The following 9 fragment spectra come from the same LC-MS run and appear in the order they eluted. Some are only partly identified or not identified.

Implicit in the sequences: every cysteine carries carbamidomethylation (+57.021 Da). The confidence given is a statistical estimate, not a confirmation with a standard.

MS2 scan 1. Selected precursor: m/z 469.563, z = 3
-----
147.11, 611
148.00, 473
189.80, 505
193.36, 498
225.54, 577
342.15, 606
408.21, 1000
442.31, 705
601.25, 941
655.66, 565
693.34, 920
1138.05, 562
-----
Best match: NDKENIGDISSSK (0.90)
Molecular formula: C56H95N17O25; Theoretical neutral mass: 1405.6685 Da; Measured neutral mass: 1405.667 Da
Annotated peaks: 147.11 -> y1 +K; 408.21 -> y4 +SSS; 693.34 -> y7 +GDI; 601.25 -> b5

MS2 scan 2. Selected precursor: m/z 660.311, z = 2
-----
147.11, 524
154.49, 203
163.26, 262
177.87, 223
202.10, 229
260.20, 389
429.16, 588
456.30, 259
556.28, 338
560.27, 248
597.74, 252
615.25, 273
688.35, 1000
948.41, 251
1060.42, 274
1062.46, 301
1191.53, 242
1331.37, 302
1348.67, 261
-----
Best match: KENEMPSEDLK (0.99)
Molecular formula: C54H90N14O22S; Theoretical neutral mass: 1318.6075 Da; Measured neutral mass: 1318.607 Da
Annotated peaks: 147.11 -> y1 +K; 260.20 -> y2 +L; 688.35 -> y6; 1062.46 -> y9 +NEM; 1191.53 -> y10 +E; 1060.42 -> b9; 615.25 -> b5-NH3; 429.16 -> internal PSED

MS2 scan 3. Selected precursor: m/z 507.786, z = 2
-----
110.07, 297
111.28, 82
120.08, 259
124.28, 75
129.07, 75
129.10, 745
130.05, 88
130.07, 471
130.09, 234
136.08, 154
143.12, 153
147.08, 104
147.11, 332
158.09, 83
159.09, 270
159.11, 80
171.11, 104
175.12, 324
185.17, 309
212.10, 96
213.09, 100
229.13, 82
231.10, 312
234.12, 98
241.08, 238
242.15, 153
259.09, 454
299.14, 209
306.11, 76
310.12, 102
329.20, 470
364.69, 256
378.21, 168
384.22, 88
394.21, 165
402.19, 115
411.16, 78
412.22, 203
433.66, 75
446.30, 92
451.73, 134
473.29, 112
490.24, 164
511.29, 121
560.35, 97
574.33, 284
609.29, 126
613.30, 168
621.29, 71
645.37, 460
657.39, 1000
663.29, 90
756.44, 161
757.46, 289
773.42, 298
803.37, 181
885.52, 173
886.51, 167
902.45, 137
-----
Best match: AGIQATLNAR (0.85) or anything else (0.15)
Molecular formula: C42H75N15O14; Theoretical neutral mass: 1013.5618 Da; Measured neutral mass: 1013.557 Da
Annotated peaks: 175.12 -> y1 +R; 473.29 -> y4 +LNA; 574.33 -> y5 +T; 645.37 -> y6 +A; 773.42 -> y7 +Q; 886.51 -> y8 +I; 129.07 -> b2 +AG; 242.15 -> b3 +I; 158.09 -> y1-NH3; 229.13 -> y2-NH3; 378.21 -> y7-H2O++

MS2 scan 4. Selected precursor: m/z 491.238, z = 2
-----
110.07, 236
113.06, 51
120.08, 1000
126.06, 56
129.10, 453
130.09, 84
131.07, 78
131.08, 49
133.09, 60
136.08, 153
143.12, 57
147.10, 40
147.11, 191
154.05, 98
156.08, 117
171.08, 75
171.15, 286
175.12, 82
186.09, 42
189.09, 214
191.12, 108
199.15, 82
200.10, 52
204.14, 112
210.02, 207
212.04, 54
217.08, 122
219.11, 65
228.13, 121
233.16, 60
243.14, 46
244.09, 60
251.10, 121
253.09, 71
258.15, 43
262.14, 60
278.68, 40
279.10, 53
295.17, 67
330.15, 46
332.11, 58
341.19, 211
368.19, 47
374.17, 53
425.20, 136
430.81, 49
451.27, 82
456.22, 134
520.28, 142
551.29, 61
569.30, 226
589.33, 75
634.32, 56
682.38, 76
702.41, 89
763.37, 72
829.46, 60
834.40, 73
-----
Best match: FAENPFEK (0.99)
Molecular formula: C46H64N10O14; Theoretical neutral mass: 980.4603 Da; Measured neutral mass: 980.461 Da
Annotated peaks: 147.11 -> y1 +K; 520.28 -> y4 +PFE; 634.32 -> y5 +N; 763.37 -> y6 +E; 834.40 -> y7 +A; 219.11 -> b2 +FA; 129.10 -> y1-H2O; 130.09 -> y1-NH3; 258.15 -> y2-H2O; 330.15 -> b3-H2O; 191.12 -> a2; 120.08 -> immonium F

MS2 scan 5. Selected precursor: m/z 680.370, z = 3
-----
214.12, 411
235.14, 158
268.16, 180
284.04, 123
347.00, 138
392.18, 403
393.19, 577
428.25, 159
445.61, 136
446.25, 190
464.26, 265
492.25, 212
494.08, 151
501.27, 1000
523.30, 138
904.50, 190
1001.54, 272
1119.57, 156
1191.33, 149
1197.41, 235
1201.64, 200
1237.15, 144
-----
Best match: unassigned
Measured neutral mass: 2038.088 Da

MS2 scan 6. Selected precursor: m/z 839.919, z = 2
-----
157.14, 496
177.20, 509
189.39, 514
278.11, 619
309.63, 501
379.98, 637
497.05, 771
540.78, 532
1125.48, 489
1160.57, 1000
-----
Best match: YNQIDILNEDNLSK (0.45) or anything else (0.55)
Measured neutral mass: 1677.823 Da
Annotated peaks: 1160.57 -> y10; 278.11 -> b2 +YN

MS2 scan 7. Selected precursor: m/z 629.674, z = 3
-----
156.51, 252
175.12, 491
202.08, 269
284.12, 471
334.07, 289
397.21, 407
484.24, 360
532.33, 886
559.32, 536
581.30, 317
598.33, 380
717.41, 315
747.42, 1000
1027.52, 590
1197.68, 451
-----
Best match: KNNQIINSDINTPFLR (0.90)
Molecular formula: C82H135N25O26; Theoretical neutral mass: 1886.0010 Da; Measured neutral mass: 1886.000 Da
Annotated peaks: 175.12 -> y1 +R; 532.33 -> y4 +PFL; 747.42 -> y6 +NT; 598.33 -> b5; 1027.52 -> b9; 581.30 -> b5-NH3; 202.08 -> internal NS

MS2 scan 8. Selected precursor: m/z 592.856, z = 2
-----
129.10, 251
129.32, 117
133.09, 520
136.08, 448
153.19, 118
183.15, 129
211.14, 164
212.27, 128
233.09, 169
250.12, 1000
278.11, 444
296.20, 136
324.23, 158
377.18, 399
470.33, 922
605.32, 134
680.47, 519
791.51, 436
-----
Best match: NYVQPIPLLK (0.85) or anything else (0.15)
Molecular formula: C57H93N13O14; Theoretical neutral mass: 1183.6965 Da; Measured neutral mass: 1183.697 Da
Annotated peaks: 470.33 -> y4; 680.47 -> y6 +PI; 278.11 -> b2 +NY; 377.18 -> b3 +V; 129.10 -> y1-H2O; 791.51 -> y7-NH3; 250.12 -> a2; 183.15 -> internal PI-CO; 211.14 -> internal PI; 324.23 -> internal IPL; 136.08 -> immonium Y

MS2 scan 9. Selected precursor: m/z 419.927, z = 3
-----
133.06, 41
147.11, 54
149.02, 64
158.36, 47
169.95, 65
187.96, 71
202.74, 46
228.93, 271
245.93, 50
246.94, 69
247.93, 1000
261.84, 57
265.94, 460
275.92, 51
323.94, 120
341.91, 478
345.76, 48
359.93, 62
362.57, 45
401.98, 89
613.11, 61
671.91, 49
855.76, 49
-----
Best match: no reliable match
Measured neutral mass: 1256.759 Da

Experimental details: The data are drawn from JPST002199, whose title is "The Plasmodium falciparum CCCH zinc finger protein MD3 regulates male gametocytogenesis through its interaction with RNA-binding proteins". BioID proximity labelling in gametocytes, streptavidin enrichment of biotinylated proteins, then LC-MS/MS proteomics. Sample details: organism: Plasmodium falciparum. The digest was prepared with trypsin. Fragmented using HCD.